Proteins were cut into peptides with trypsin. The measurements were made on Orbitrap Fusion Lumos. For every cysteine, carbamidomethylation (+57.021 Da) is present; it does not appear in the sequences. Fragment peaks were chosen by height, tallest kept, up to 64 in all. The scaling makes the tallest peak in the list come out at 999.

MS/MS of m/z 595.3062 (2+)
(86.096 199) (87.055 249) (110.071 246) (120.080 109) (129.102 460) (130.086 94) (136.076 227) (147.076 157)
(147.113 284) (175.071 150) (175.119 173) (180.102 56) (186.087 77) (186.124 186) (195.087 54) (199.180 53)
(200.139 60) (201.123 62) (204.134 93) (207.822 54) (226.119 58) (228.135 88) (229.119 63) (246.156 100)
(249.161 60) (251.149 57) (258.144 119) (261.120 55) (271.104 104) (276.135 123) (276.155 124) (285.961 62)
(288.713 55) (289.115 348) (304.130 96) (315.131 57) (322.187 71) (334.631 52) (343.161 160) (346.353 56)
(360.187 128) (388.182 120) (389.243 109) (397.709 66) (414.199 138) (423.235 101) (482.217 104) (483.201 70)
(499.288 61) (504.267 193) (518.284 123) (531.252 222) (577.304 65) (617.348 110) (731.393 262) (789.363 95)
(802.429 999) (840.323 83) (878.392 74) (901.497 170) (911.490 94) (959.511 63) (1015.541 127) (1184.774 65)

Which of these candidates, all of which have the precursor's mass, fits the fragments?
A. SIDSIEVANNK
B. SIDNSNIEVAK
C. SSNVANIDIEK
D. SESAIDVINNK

C = SSNVANIDIEK. Count the b and y ions that match: 2 for A, 2 for B, 12 for C and 1 for D.

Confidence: secure, 99%
Identified fragments: imm L/I (86.096) | imm N (87.055) | y1-H2O (129.102) | y1-NH3 (130.086) | a2 (147.076) | y1 (147.113) | b2 (175.071) | internal AN (186.087) | internal NI-CO (200.139) | internal ID-CO (201.123) | internal NI (228.135) | internal ID (229.119) | y2-H2O (258.144) | a3 (261.120) | b3-H2O (271.104) | y2 (276.155) | b3 (289.115) | internal NID (343.161) | a4 (360.187) | b4 (388.182) | y3 (389.243) | internal ANID (414.199) | y4 (504.267) | y5 (617.348) | y6 (731.393) | y7 (802.429) | y8 (901.497) | y9 (1015.541)